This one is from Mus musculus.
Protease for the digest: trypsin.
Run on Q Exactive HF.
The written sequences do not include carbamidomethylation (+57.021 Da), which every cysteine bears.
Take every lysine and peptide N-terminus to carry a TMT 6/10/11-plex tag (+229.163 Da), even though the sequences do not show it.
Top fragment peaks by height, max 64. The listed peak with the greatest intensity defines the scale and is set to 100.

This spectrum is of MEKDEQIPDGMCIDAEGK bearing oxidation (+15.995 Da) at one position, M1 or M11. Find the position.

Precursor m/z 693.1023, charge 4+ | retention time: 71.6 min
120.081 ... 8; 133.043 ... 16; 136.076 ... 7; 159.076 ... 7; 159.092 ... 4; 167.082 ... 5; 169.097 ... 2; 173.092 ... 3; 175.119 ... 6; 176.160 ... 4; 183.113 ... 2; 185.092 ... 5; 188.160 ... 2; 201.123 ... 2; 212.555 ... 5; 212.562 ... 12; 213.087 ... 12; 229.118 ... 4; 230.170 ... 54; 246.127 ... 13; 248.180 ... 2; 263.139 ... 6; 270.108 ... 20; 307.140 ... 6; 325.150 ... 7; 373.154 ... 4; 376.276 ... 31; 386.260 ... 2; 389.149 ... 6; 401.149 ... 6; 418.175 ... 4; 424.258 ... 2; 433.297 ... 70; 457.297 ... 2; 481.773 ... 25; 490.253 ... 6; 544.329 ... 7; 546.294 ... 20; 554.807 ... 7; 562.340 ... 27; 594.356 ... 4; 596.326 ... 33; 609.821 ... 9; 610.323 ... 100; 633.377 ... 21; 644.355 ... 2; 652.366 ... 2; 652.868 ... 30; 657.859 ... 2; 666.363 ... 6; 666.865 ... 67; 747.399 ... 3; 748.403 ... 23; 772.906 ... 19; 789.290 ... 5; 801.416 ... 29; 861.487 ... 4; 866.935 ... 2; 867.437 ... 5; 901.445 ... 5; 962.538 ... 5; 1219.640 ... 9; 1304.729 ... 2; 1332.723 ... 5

Modification site M11, peptide MEKDEQIPDGM[+15.9949]CIDAEGK. Take b(6)^2 at 610.323, b(7)^2 at 666.865 and b(10)^2 at 801.416: this evidence fits M11 and not M1.

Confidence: 0.90
Peak annotations: 610.323 is b(6)^2, 433.297 is y(2), 666.865 is b(7)^2, 230.170 is cleaved tag, 376.276 is y(1), 801.416 is b(10)^2, 562.340 is y(3), 481.773 is b(4)^2, 748.403 is y(5), 633.377 is y(4), 546.294 is b(5)^2, 270.108 is internal PDG, 772.906 is b(9)^2, 133.043 is imm. C(cam), 213.087 is internal PD, 1219.640 is b(6), 544.329 is y(3)-H2O, 389.149 is internal CID, 490.253 is b(2), 1332.723 is b(7), 185.092 is internal PD-CO, 962.538 is b(4), 229.118 is internal ID, 861.487 is y(6), 201.123 is internal ID-CO, 657.859 is b(7)-H2O^2, 424.258 is b(3)^2, 1304.729 is a(7)